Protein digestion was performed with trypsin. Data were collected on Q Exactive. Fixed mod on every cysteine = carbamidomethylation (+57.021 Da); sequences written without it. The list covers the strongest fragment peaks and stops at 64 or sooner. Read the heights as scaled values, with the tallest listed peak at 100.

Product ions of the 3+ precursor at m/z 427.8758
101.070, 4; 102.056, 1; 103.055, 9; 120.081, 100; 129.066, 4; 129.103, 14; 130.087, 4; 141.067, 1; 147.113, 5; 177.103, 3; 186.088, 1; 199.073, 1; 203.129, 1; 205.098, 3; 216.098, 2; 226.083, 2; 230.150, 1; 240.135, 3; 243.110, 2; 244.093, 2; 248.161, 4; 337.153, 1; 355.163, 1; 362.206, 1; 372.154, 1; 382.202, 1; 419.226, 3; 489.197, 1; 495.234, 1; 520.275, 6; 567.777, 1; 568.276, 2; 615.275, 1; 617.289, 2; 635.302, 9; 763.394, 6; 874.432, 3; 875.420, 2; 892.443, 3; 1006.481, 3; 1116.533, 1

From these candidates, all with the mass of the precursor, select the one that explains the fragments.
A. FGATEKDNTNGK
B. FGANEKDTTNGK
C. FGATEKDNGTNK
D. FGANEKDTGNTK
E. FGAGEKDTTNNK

Select D (FGANEKDTGNTK). b and y ions with a match: 5 for A, 10 for B, 6 for C, 12 for D and 4 for E.

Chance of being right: 99%
Peak annotations:
m/z 101.070: int(GA-CO)
m/z 102.056: Imm-E
m/z 120.081: Imm-F
m/z 129.066: int(GA)
m/z 129.103: y1-H2O
m/z 130.087: y1-NH3
m/z 147.113: y1
m/z 177.103: a2
m/z 186.088: int(AN)
m/z 205.098: b2
m/z 216.098: int(NT)
m/z 226.083: int(NE-H2O)
m/z 230.150: y2-H2O
m/z 243.110: int(GAN)
m/z 244.093: int(NE)
m/z 248.161: y2
m/z 362.206: y3
m/z 372.154: int(GANE)
m/z 382.202: y7^2
m/z 419.226: y4
m/z 495.234: y9-NH3^2
m/z 520.275: y5
m/z 567.777: y11^2
m/z 617.289: y6-H2O
m/z 635.302: y6
m/z 763.394: y7
m/z 874.432: y8-H2O
m/z 875.420: y8-NH3
m/z 892.443: y8
m/z 1006.481: y9
m/z 1116.533: y11-H2O